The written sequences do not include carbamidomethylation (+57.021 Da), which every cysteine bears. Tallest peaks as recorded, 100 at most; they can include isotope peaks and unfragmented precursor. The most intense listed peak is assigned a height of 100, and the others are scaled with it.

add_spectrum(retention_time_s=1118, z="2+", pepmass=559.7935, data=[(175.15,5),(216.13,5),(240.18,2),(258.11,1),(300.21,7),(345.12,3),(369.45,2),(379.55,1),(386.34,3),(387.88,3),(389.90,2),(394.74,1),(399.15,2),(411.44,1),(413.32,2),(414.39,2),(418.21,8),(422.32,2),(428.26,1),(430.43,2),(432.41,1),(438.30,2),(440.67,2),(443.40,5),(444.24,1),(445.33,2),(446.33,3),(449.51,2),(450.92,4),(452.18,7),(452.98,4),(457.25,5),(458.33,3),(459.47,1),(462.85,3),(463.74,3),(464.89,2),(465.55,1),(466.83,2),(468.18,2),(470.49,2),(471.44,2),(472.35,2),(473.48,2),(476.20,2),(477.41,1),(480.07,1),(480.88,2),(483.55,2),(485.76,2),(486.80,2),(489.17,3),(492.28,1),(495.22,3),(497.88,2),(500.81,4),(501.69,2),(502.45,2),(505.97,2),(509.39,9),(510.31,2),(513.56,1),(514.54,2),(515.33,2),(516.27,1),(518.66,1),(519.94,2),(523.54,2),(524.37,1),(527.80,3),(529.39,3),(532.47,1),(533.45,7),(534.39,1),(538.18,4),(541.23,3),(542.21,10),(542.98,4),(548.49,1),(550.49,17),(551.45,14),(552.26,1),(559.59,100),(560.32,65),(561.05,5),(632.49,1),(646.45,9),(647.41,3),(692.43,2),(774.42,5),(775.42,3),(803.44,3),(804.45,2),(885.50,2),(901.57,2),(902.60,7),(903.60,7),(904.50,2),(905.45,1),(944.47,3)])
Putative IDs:
1. TNEKLDKDR | very strong, 99%
PTMs: none
Formula: C45H79N15O18
Mass error: -0.3 ppm
Cleavages seen: 7 of 8
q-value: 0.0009
Neutral mass: 1117.572 Da
Peak identities: y1+ (175.15), y3+ (418.21), y4+ (533.45), y5+ (646.45), y6+ (774.42), y7+ (903.60), y7++ (452.18), y8++ (509.39), b2+ (216.13), b3+ (345.12), b8+ (944.47), y4-H2O++ (258.11), precursor-H2O++ (550.49), y4+ M+1 (534.39), y5+ M+1 (647.41), y7+ M+1 (904.50)

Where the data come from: Sample details: organism: enrichment culture (Acetobacterium wieringae and Comamonas sp.); material: cells; medium: H2/bicarbonate minimal medium; treatment: isoprene; time: 10 days. Enzyme used for proteolysis: trypsin. Mass spectrometer: Orbitrap Fusion Lumos. Fragmentation method: HCD. Fragment masses are of low resolution, good to about 0.5 m/z.